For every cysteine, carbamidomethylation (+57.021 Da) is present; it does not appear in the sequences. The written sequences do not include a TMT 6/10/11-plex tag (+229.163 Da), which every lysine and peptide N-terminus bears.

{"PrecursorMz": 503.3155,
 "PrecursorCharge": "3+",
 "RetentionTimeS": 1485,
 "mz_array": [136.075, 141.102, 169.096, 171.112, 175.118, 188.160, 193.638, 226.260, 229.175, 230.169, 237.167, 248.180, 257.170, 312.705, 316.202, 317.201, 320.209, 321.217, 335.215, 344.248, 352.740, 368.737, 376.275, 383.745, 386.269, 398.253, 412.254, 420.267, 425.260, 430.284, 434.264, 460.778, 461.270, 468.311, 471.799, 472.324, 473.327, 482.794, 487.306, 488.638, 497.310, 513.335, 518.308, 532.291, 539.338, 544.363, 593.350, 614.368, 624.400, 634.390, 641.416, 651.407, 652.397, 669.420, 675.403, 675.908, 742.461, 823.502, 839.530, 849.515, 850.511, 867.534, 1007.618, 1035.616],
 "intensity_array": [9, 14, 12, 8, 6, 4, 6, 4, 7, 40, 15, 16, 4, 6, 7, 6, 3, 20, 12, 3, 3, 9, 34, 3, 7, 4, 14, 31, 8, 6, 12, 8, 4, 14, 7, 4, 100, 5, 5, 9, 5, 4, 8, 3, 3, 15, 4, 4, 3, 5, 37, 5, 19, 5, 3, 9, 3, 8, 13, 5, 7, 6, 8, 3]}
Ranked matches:
1) RVPSPTPAPK (0.99)
Chemical formula: C63[13C]8H120N16[15N]2O17
Calculated mass: 1506.9288 Da
Mass error: -2.7 ppm
Explained intensity: 71%
Bond coverage: 7 of 9
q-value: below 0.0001
Neutral mass: 1506.925 Da
What each peak is:
376.275 → y1 +K
473.327 → y2 +P
237.167 → y2++
544.363 → y3 +A
641.416 → y4 +P
321.217 → y4++
742.461 → y5 +T
839.530 → y6 +P
420.267 → y6++
386.269 → b1 +R
193.638 → b1++
669.420 → b4 +VPS
335.215 → b4++
383.745 → b5++ +P
867.534 → b6 +T
434.264 → b6++
482.794 → b7++ +P
1035.616 → b8 +A
518.308 → b8++
624.400 → y4-NH3
312.705 → y4-NH3++
468.311 → b2-NH3
651.407 → b4-H2O
652.397 → b4-NH3
849.515 → b6-H2O
850.511 → b6-NH3
425.260 → b6-H2O++
1007.618 → a8
497.310 → prec-H2O+++
141.102 → PA-CO internal
169.096 → PA internal
230.169 → tag ion

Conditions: Material from Homo sapiens was analysed. Experimental condition: strain: SaOS-2; material: osteosarcoma cells; tmt mix: MST4 overexpression and empty vector control, three replicates each. The protease used was trypsin. Note that the data were acquired on Orbitrap Fusion with HCD fragmentation.